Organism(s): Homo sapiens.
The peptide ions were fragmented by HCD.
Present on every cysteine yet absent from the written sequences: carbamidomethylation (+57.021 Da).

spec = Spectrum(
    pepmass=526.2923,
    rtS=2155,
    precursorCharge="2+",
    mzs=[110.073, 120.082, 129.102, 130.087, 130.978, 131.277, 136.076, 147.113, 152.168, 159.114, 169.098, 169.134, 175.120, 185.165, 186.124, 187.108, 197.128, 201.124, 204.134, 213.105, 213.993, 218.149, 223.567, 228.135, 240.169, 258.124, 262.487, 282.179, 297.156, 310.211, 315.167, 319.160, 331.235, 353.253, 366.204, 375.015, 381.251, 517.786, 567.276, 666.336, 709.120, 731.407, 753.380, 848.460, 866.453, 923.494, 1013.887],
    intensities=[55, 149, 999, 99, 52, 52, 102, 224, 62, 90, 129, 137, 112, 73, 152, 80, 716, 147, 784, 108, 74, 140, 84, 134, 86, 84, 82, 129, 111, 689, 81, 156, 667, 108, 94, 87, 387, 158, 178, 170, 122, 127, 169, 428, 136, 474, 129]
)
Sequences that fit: {"KGLSVTFDGK": 0.99}
PTMs: none
Monoisotopic mass: 1050.5710 Da
Precursor mass error: -0.9 ppm
Matched intensity: 48%
Bonds covered: 8 of 9
Species: Homo sapiens
Observed mass: 1050.570 Da
Stretches of unproven order: T6-F7
Marked peaks: 120.082 immonium F, 129.102 y1-H2O, 130.087 y1-NH3, 147.113 y1, 169.098 b2-NH3, 186.124 b2, 187.108 y2-NH3, 204.134 y2, 282.179 b3-NH3, 319.160 y3, 517.786 p-NH3^2+, 567.276 y5, 666.336 y6, 753.380 y7, 848.460 b8, 866.453 y8, 923.494 y9